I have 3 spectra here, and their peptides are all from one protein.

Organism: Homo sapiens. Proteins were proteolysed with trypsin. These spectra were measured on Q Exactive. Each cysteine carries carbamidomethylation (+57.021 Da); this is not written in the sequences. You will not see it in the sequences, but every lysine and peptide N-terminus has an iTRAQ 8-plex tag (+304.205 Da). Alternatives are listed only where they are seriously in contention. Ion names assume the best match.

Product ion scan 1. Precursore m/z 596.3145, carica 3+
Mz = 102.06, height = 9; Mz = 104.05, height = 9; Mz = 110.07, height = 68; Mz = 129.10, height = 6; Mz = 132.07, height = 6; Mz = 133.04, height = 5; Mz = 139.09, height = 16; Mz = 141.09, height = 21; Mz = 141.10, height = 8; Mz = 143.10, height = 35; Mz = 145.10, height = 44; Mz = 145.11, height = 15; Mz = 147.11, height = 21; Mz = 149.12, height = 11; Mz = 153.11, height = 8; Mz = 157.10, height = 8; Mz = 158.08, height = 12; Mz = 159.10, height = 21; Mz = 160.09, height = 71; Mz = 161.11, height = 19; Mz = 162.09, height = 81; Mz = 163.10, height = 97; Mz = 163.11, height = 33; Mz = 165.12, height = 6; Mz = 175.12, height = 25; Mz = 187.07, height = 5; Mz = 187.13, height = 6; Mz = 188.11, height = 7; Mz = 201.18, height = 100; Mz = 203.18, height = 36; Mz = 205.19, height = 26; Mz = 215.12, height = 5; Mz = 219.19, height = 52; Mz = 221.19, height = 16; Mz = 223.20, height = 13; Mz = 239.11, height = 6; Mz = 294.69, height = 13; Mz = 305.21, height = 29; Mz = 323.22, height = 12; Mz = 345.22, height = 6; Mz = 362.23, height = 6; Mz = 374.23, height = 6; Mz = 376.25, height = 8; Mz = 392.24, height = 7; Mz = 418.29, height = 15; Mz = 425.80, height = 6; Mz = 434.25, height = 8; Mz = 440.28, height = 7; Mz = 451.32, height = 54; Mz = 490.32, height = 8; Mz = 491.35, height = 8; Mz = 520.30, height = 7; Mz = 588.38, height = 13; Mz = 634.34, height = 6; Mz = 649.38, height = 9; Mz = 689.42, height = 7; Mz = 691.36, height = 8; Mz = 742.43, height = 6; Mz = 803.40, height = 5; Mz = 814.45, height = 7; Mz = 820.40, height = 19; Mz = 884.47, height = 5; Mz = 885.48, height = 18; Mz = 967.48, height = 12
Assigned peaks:
451.32 → y1 +K
588.38 → y2 +H
294.69 → y2++
689.42 → y3 +T
345.22 → y3++
392.24 → b1 +S
520.30 → b2 +Q
634.34 → b3 +N
691.36 → b4 +G
820.40 → b5 +E
967.48 → b6 +F
102.06 → immonium E
104.05 → immonium M
110.07 → immonium H
305.21 → whole tag
Possible identities:
1. SQNGEFMTHK | secure

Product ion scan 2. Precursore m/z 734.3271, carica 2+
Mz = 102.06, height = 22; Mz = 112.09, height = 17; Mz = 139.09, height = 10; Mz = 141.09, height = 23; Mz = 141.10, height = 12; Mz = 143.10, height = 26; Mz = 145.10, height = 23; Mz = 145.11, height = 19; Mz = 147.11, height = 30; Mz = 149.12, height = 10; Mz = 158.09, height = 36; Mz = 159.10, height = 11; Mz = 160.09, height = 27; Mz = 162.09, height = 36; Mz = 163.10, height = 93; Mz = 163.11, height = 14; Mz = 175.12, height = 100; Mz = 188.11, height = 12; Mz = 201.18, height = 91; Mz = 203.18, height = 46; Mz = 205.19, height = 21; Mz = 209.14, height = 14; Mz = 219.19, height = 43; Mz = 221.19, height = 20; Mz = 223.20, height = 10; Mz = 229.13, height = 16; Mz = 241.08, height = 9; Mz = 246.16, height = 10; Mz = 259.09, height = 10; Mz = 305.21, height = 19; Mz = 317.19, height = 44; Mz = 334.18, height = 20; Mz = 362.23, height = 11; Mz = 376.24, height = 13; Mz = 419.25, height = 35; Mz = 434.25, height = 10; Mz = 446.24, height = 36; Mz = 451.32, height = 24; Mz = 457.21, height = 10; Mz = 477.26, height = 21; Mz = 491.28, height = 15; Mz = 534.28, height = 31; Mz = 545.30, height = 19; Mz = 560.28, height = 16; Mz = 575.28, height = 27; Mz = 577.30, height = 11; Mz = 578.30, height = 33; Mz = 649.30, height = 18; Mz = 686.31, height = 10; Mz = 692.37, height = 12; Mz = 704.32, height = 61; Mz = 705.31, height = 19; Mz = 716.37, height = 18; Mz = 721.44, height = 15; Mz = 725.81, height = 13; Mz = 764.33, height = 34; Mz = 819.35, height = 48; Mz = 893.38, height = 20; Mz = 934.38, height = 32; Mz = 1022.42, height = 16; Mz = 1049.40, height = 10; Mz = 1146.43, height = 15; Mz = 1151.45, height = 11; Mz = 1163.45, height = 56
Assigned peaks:
175.12 → y1 +R
246.16 → y2 +A
317.19 → y3 +A
446.24 → y4 +E
575.28 → y5 +E
704.32 → y6 +E
819.35 → y7 +D
934.38 → y8 +D
1049.40 → y9 +D
419.25 → b1 +N
534.28 → b2 +D
649.30 → b3 +D
764.33 → b4 +D
893.38 → b5 +E
1022.42 → b6 +E
1151.45 → b7 +E
158.09 → y1-NH3
229.13 → y2-NH3
686.31 → y6-H2O
725.81 → parent-NH3++
102.06 → immonium E
112.09 → immonium R-NH3
305.21 → whole tag
Possible identities:
1. NDDDEEEAAR | secure

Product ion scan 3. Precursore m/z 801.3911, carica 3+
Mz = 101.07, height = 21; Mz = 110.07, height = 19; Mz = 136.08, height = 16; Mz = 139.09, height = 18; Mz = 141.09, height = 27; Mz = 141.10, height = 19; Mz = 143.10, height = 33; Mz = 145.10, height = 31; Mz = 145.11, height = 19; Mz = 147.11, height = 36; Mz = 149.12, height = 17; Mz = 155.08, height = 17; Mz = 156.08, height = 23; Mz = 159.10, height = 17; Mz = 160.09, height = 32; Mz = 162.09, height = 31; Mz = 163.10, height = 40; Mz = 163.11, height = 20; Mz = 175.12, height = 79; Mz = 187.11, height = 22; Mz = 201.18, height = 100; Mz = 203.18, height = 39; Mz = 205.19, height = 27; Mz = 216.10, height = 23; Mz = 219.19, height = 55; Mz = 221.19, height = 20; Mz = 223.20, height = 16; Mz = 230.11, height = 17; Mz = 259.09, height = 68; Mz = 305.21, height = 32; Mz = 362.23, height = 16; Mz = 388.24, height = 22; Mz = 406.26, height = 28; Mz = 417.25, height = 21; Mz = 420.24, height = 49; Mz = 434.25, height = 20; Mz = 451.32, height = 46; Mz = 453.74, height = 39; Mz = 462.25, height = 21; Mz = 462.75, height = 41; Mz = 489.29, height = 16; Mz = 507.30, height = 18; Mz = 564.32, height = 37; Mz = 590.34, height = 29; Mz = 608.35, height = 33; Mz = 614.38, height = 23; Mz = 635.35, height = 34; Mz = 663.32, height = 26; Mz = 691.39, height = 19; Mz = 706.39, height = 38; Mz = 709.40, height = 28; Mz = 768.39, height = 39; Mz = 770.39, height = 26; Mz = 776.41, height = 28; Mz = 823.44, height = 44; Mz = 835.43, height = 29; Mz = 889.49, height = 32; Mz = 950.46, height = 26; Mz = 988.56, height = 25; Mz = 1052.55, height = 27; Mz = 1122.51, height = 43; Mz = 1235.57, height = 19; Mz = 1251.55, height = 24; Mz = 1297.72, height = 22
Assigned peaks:
175.12 → y1 +R
417.25 → y3 +LE
564.32 → y4 +F
635.35 → y5 +A
706.39 → y6 +A
835.43 → y7 +E
950.46 → y8 +D
1122.51 → y10 +GD
1251.55 → y11 +E
406.26 → b1 +T
507.30 → b2 +T
608.35 → b3 +T
709.40 → b4 +T
823.44 → b5 +N
1052.55 → b7 +TQ
489.29 → b2-H2O
590.34 → b3-H2O
691.39 → b4-H2O
101.07 → immonium Q
Possible identities:
1. TTTTNTQVEGDDEAAFLER | secure

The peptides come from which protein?
Caldesmon (CALD1, Q05682).

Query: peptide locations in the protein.
NDDDEEEAAR (30-39), TTTTNTQVEGDDEAAFLER (81-99), SQNGEFMTHK (493-502).

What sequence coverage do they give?
Coverage 5% (39/793 residues).